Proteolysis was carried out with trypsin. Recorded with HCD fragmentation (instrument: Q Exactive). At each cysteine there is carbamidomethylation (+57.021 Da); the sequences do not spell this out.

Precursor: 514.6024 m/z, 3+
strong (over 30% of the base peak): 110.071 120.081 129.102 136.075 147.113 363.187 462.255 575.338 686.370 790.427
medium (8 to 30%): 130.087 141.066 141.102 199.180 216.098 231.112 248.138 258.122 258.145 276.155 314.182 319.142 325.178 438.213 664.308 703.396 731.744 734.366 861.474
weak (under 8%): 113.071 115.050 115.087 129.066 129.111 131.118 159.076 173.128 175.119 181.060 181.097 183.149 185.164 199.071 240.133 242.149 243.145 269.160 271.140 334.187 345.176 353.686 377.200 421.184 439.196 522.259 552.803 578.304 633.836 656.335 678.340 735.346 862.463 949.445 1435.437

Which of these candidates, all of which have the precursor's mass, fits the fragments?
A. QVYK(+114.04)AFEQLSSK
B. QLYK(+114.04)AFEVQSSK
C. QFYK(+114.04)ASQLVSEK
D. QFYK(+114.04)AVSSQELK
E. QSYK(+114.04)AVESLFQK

Result: C, QFYK(+114.04)ASQLVSEK.

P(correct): 0.99
Fragment assignments:
Imm-F 120.081
y1-H2O 129.102
y1-NH3 130.087
Imm-Y 136.075
int(AS-H2O) 141.066
y1 147.113
int(AS) 159.076
int(SQ) 216.098
int(QL) 242.149
a2 248.138
b2-H2O 258.122
y2-H2O 258.145
y2 276.155
int(K(+114.04)A) 314.182
y3-H2O 345.176
y3 363.187
b3-H2O 421.184
b3 439.196
y4 462.255
y5 575.338
b4-NH3 664.308
y6-NH3 686.370
y6 703.396
b5-H2O 734.366
b5-NH3 735.346
y7 790.427
b7-H2O 949.445